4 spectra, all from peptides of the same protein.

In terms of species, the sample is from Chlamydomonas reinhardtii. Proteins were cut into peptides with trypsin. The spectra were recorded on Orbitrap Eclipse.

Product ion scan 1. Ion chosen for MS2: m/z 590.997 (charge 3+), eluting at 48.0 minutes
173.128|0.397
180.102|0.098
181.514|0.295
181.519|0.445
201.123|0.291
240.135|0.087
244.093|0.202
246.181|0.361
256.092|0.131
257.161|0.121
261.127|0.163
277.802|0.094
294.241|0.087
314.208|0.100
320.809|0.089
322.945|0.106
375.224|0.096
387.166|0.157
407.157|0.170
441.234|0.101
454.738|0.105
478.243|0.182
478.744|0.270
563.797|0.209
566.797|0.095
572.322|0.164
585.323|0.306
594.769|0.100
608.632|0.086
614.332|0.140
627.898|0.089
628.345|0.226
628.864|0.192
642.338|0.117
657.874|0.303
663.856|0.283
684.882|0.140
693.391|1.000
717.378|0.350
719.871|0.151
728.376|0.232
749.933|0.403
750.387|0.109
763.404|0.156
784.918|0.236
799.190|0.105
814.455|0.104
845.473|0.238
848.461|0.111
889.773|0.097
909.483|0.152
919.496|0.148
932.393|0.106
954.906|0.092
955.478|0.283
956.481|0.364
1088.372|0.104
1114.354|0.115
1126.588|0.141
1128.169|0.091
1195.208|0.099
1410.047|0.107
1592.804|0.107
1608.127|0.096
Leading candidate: [-17.0265]-QFQKLNALKDNIEVK
ID confidence: 0.99
Identified fragments:
246.181  y2
375.224  y3
717.378  y6
845.473  y7
572.322  y10(2+)
628.864  y11(2+)
387.166  b3
628.345  b5
585.323  b10(2+)
642.338  b11(2+)
763.404  b13(2+)
909.483  b8-NH3

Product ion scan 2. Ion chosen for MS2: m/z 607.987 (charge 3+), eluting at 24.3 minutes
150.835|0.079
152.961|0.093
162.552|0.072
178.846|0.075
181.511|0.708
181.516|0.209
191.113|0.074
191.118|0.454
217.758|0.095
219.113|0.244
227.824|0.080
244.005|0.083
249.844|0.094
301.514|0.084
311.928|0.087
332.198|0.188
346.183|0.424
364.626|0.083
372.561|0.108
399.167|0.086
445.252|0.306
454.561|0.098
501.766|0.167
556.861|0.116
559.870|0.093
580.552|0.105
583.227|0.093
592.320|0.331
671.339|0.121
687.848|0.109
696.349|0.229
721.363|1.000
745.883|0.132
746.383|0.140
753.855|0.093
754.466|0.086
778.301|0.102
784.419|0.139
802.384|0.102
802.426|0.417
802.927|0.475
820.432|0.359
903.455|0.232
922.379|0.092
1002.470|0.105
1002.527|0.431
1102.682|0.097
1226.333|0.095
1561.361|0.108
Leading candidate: AFLVDKDNVVEFVGNR
ID confidence: 0.99
Identified fragments:
346.183  y3
445.252  y4
592.320  y5
721.363  y6
820.432  y7
696.349  y12(2+)
745.883  y13(2+)
802.426  y14(2+)
219.113  b2
332.198  b3
903.455  b8
1002.527  b9
501.766  b9(2+)
191.118  a2
746.383  y13(2+) isotope
802.927  y14(2+) isotope

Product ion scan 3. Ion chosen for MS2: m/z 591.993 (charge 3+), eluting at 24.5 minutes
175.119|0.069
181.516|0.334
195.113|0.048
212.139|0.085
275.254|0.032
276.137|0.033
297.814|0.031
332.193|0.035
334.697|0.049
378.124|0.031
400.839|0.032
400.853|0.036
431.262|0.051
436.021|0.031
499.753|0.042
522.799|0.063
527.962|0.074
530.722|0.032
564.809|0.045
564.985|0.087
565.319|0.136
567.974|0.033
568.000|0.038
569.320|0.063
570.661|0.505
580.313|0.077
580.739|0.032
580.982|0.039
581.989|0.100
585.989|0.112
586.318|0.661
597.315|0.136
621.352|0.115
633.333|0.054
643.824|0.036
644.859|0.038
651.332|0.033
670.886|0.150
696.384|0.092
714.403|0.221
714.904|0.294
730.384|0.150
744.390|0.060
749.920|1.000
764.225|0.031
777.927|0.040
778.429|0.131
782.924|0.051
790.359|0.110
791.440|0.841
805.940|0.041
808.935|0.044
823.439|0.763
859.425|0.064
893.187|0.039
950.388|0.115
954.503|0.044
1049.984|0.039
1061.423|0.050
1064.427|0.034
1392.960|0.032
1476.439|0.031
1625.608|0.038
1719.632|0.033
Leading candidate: KM[+15.9949]ASVLLREPSSGNLR
ID confidence: 0.99
Identified fragments:
175.119  y1
633.333  y6
730.384  y7
859.425  y8
564.809  y10(2+)
621.352  y11(2+)
670.886  y12(2+)
714.403  y13(2+)
749.920  y14(2+)
823.439  y15(2+)
276.137  b2
522.799  b9(2+)
499.753  y9-NH3(2+)
791.440  y15-CH4SO(2+)
212.139  b2-CH4SO
570.661  p-CH4SO(3+)
585.989  p-H2O(3+)
586.318  p-NH3(3+)
714.904  y13(2+) isotope

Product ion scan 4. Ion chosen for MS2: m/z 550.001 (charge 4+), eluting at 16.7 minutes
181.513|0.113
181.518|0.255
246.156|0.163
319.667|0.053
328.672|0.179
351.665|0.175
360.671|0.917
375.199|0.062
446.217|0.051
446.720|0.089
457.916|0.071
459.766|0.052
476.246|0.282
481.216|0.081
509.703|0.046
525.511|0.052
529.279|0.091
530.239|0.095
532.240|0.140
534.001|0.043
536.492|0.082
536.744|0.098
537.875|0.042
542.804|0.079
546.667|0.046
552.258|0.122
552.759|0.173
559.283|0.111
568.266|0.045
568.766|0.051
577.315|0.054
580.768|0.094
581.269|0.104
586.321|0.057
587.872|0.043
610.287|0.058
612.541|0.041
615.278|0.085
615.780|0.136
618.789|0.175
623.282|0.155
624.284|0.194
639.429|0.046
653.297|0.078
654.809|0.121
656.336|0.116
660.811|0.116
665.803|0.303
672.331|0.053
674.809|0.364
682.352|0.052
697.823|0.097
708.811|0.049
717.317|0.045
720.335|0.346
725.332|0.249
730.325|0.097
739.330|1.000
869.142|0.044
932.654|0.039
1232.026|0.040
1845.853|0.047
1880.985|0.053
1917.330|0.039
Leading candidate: RC[+57.0215]SSLMRPDGSTEPM[+15.9949]TEAR
ID confidence: 0.99
Identified fragments:
246.156  y2
375.199  y3
476.246  y4
623.282  y5
720.335  y6
360.671  y6(2+)
446.217  b7(2+)
552.258  b9(2+)
580.768  b10(2+)
624.284  b11(2+)
674.809  b12(2+)
739.330  b13(2+)
559.283  y5-CH4SO
656.336  y6-CH4SO
328.672  y6-CH4SO(2+)
351.665  y6-H2O(2+)
717.317  b6-H2O
615.278  b11-H2O(2+)
665.803  b12-H2O(2+)
730.325  b13-H2O(2+)
534.001  p-CH4SO(4+)
581.269  b10(2+) isotope

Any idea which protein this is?
Calcium-transporting ATPase (CHLRE_02g145100v5, A0A2K3E3U6).

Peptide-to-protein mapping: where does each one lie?
QFQKLNALKDNIEVK (153-167), AFLVDKDNVVEFVGNR (428-443), KMASVLLREPSSGNLR (481-496), RCSSLMRPDGSTEPMTEAR (509-527).

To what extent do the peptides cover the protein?
66/1184 residues (6%).